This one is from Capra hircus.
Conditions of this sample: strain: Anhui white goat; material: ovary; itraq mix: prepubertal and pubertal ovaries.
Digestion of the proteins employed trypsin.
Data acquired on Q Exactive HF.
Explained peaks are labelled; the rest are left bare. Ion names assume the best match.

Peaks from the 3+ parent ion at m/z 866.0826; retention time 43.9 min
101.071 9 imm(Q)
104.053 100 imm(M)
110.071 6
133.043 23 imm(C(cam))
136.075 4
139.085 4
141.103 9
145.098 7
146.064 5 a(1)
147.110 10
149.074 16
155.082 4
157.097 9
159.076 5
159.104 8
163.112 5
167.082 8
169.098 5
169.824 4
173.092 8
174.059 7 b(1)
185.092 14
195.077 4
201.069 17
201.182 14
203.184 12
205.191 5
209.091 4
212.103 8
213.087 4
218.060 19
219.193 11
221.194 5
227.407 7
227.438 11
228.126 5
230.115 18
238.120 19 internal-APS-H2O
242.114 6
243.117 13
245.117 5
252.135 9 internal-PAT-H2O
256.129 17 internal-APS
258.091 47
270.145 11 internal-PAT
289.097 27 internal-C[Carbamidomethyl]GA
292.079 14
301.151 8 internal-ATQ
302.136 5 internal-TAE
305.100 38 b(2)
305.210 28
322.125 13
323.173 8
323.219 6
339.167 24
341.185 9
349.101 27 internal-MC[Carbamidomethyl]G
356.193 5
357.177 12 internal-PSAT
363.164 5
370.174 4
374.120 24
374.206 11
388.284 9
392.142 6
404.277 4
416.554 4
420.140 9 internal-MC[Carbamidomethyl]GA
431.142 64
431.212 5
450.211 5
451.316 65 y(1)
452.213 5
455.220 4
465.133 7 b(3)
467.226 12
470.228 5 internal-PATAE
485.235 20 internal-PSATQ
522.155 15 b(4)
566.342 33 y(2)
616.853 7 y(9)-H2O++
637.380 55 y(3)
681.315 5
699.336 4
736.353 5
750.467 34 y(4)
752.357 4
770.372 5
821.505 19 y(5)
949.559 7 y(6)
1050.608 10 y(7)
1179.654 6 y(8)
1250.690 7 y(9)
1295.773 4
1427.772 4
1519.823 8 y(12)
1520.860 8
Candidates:
#1 [Acetyl]-MMC[Carbamidomethyl]GAPSATQPATAETQAIADK[iTRAQ8plex] (firm)
Formula: C100[13C]7H178N29[15N]O38S3 | Share of listed intensity explained: 49% | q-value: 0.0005 | Observed mass: 2595.226 Da | Stretches of unproven order: A5-Q10, P11-T13